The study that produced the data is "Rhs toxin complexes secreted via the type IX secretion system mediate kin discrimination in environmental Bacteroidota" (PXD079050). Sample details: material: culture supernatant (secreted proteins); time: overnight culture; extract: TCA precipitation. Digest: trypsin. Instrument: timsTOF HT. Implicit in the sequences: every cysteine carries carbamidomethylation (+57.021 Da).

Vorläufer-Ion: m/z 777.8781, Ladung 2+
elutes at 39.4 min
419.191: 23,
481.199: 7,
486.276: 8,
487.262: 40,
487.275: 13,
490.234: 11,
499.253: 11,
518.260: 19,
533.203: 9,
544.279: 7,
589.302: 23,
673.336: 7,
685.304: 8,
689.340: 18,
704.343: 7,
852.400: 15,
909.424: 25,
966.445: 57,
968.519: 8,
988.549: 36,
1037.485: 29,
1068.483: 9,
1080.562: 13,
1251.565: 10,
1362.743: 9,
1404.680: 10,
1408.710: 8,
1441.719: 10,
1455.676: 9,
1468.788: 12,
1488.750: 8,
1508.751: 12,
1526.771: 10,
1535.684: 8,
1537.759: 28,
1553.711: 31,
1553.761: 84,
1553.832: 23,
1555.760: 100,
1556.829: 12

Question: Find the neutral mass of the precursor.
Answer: Applying (m/z − 1.00728) × 2 yields 1553.742 Da.

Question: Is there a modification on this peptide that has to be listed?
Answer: No, none.

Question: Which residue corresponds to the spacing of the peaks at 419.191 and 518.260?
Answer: The peaks are 99.069 apart, matching valine (V) with residue mass 99.068.

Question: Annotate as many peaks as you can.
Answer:
487.262,y4
689.340,y6 +AM
852.400,y7 +Y
909.424,y8 +G
966.445,y9 +G
1037.485,y10 +A
1251.565,y12 +DV
704.343,y14^2 +GV
419.191,b4
518.260,b5 +V
589.302,b6 +A
1068.483,b11

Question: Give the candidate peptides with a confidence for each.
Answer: FGVDVAGGYAMPQSR
Est. probability: 99%

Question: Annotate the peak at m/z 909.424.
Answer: The ion y8 accounts for m/z 909.424: the last 8 residues (GYAMPQSR), charge 1+.